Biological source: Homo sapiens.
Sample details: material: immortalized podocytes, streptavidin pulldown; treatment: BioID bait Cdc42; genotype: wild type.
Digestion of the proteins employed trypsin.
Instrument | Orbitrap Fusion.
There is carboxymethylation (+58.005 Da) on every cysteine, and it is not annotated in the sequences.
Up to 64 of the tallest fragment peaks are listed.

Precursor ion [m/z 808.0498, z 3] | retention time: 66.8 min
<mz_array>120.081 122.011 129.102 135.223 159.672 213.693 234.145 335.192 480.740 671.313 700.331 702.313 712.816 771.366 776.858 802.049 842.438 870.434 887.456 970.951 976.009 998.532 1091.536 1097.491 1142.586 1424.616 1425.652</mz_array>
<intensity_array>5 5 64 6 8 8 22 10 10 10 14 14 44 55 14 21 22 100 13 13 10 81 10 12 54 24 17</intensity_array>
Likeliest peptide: [Formyl]-ADRETVAVKPTENNEEEFTSK
Estimated confidence: very low, 30%
Peak labels:
  120.081 Imm-F
  129.102 y1-18
  234.145 y2
  335.192 y3
  700.331 b6
  712.816 y12^2
  771.366 b7
  776.858 y13^2
  802.049 precursor-18^3
  842.438 a8
  870.434 b8
  970.951 b17^2
  998.532 b9
  1097.491 y9
  1424.616 y12